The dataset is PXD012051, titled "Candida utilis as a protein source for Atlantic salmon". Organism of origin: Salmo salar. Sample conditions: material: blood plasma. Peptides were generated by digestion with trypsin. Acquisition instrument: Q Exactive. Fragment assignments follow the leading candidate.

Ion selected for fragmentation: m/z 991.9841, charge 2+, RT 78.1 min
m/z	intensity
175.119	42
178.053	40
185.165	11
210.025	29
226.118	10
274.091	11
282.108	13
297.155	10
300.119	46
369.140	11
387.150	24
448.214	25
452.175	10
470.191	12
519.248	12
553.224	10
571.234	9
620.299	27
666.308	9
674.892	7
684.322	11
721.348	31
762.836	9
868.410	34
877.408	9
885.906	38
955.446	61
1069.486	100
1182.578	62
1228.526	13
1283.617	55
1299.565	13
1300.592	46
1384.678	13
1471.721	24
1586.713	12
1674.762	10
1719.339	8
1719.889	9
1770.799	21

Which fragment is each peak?
175.119 y1, 448.214 y4, 519.248 y5, 620.299 y6, 721.348 y7, 868.410 y8, 955.446 y9, 1069.486 y10, 1182.578 y11, 1283.617 y12, 1384.678 y13, 1471.721 y14, 1586.713 y15, 1770.799 y17, 885.906 y17^2+, 684.322 y13-NH3^2+, 877.408 y17-NH3^2+, 185.165 a2, 282.108 PSD-H2O internal, 300.119 PSD internal, 387.150 PSDS internal

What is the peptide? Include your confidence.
{"VLPSDSTTLNSFTTASADR": 0.99}

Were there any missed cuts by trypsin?
Zero.